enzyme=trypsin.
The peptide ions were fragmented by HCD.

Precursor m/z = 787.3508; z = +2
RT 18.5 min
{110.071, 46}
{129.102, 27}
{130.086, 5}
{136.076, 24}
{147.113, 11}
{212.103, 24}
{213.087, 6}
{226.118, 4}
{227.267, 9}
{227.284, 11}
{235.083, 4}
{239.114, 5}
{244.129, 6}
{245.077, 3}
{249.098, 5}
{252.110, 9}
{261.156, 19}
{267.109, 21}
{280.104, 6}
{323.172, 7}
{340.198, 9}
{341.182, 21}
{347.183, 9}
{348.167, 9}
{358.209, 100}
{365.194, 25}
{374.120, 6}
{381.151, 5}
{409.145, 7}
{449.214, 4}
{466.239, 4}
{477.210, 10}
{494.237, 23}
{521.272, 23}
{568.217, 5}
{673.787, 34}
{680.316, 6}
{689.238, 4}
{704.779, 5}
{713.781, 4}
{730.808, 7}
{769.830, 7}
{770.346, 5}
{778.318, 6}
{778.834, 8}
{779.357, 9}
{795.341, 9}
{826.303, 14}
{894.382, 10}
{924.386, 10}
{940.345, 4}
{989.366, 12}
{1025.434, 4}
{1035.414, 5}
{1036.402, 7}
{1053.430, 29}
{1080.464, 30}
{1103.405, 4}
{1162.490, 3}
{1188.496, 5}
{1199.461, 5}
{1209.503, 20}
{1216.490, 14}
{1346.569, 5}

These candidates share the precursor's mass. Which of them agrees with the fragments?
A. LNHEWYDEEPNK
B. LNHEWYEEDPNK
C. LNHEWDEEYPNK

The answer is C, LNHEWDEEYPNK. Matched b and y ion counts: 13 for A, 13 for B and 18 for C.

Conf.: 0.99
What each peak is:
| m/z | ion |
|---|---|
| 147.113 | y1+ |
| 261.156 | y2+ |
| 358.209 | y3+ |
| 521.272 | y4+ |
| 779.357 | y6+ |
| 894.382 | y7+ |
| 1080.464 | y8+ |
| 1209.503 | y9+ |
| 1346.569 | y10+ |
| 673.787 | y10++ |
| 730.808 | y11++ |
| 365.194 | b3+ |
| 494.237 | b4+ |
| 680.316 | b5+ |
| 795.341 | b6+ |
| 924.386 | b7+ |
| 1053.430 | b8+ |
| 1216.490 | b9+ |
| 129.102 | y1-H2O+ |
| 130.086 | y1-NH3+ |
| 244.129 | y2-NH3+ |
| 340.198 | y3-H2O+ |
| 341.182 | y3-NH3+ |
| 347.183 | b3-H2O+ |
| 348.167 | b3-NH3+ |
| 477.210 | b4-NH3+ |
| 778.318 | b6-NH3+ |
| 1035.414 | b8-H2O+ |
| 1036.402 | b8-NH3+ |
| 1199.461 | b9-NH3+ |
| 466.239 | a4+ |
| 1025.434 | a8+ |
| 1188.496 | a9+ |
| 778.834 | precursor-NH3++ |
| 212.103 | internal PN |
| 239.114 | internal HE-CO |
| 245.077 | internal DE |
| 249.098 | internal HE-H2O |
| 252.110 | internal NH |
| 267.109 | internal HE |
| 374.120 | internal DEE |
| 381.151 | internal NHE |
| 568.217 | internal HEWD |
| 110.071 | immonium H |
| 136.076 | immonium Y |